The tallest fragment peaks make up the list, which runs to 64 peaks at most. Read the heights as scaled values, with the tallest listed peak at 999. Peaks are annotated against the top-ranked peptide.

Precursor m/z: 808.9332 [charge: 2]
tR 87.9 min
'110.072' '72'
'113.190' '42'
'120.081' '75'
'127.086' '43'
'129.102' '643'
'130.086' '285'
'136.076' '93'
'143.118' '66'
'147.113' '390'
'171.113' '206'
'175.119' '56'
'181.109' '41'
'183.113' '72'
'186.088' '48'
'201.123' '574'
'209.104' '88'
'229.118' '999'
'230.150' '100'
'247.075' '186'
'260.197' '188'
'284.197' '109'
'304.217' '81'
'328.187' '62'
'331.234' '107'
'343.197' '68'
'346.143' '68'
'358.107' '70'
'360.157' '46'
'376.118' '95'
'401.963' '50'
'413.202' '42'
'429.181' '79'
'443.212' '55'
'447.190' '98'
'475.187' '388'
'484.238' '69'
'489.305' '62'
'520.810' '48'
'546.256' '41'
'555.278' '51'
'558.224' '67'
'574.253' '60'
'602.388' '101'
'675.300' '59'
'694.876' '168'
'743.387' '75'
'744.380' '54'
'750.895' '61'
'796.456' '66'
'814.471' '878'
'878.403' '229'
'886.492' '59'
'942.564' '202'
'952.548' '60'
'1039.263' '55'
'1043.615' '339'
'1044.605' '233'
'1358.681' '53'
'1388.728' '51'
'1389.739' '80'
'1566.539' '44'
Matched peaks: 229.12 = b2, 814.47 = y8, 129.10 = y1-H2O, 201.12 = a2, 147.11 = y1, 475.19 = b4, 1043.62 = y10, 130.09 = y1-NH3, 942.56 = y9, 260.20 = y2, 247.08 = int(MD), 694.88 = y13(2+), 331.23 = y3, 602.39 = y6, 230.15 = int(TK), 447.19 = a4, 376.12 = int(EMD), 358.11 = int(EMD-H2O), 484.24 = int(PDLSA), 346.14 = int(MDV), 343.20 = int(LSAA), 796.46 = y8-H2O, 489.31 = y5, 750.90 = y14-NH3(2+), 574.25 = b5, 675.30 = b6, 555.28 = int(PDLSAA), 360.16 = b3, 413.20 = int(PDLS), 546.26 = a5
Assignment: VEMDVTKPDLSAALK [very high]
PTMs: none
Monoisotopic mass: 1615.8491 Da
Precursor error: +1.7 ppm
Bonds covered: 11 of 14
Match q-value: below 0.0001
Protein: Neurofilament light polypeptide (NEFL, P07196)
Organism: Homo sapiens
Measured neutral mass: 1615.852 Da
Peptide ends: one end was not made by the enzyme
Residues the ladder does not order: V1-E2, P8-D9, S11-A12

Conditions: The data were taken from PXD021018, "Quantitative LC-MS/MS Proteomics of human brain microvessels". Sample species: Homo sapiens. Sample conditions: material: brain microvessels; extract: tryptic peptides (FASP). Protease used: trypsin. Fragmentation: HCD; instrument: Q Exactive HF.